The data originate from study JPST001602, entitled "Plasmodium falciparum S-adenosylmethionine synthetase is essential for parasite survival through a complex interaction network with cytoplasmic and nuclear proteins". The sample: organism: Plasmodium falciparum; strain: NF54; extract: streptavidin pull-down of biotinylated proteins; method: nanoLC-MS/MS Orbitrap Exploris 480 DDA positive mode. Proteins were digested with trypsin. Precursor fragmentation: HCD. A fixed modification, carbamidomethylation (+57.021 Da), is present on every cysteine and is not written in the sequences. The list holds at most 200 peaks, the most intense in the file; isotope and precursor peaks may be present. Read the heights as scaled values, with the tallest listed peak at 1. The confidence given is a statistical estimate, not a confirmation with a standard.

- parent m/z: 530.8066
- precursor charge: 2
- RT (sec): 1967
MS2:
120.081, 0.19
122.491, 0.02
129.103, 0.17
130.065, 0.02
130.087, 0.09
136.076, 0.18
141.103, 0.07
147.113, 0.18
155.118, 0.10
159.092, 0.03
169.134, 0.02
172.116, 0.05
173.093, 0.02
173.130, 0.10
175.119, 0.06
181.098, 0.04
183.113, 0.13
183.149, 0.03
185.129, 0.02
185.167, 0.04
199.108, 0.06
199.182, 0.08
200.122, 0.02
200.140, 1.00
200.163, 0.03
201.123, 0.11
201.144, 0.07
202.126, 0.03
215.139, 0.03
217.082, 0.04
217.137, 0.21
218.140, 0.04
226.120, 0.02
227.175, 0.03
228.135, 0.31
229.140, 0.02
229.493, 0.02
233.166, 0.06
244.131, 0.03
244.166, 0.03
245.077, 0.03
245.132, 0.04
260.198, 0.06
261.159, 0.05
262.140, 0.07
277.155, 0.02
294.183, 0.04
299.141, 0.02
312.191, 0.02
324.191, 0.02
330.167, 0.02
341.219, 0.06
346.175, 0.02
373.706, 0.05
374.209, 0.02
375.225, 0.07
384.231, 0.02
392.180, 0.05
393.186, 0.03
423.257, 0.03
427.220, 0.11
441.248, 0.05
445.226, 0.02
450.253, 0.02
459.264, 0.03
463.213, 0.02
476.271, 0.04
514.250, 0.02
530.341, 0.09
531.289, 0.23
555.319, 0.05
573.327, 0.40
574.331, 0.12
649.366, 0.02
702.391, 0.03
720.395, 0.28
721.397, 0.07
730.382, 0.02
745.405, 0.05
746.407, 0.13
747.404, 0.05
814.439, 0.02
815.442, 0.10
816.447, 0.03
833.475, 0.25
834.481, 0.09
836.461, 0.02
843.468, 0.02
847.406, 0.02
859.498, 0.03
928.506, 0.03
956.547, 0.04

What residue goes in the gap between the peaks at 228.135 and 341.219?
They sit 113.084 apart, and that matches leucine or isoleucine (L/I) (residue mass 113.084).

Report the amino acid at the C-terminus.
Lysine (K).

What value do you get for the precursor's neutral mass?
1059.599 Da, the result of (m/z minus 1.00728) times 2.

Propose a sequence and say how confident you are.
NIIFPTIDK
Probability: 99%
Competing matches: none

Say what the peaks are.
[(200.140, "a2"), (573.327, "y5"), (228.135, "b2"), (720.395, "y6"), (833.475, "y7"), (120.081, "F immonium"), (147.113, "y1"), (129.103, "y1-H2O"), (574.331, "y5+i"), (427.220, "internal PTID"), (834.481, "y7+i"), (130.087, "y1-NH3"), (199.182, "internal II-CO"), (262.140, "y2"), (721.397, "y6+i"), (201.144, "a2+i"), (375.225, "y3"), (199.108, "internal PT"), (341.219, "b3"), (233.166, "internal IF-CO"), (261.159, "internal IF"), (555.319, "y5-H2O"), (476.271, "y4"), (181.098, "internal PT-H2O"), (294.183, "internal PTI-H2O"), (215.139, "internal TI"), (227.175, "internal II"), (459.264, "internal IFPT"), (244.131, "y2-H2O"), (346.175, "internal FPT"), (312.191, "internal PTI"), (229.140, "b2+i"), (330.167, "internal TID"), (324.191, "b3-NH3")]

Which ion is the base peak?
The peak at m/z 200.140 belongs to a2, i.e. the first 2 residues (NI), charge 1+, minus CO.

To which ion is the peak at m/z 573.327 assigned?
m/z 573.327 is labelled y5, which refers to the last 5 residues (PTIDK), charge 1+.

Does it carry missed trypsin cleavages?
None.

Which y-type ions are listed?
y1, y2, y3, y4, y5, y6 and y7.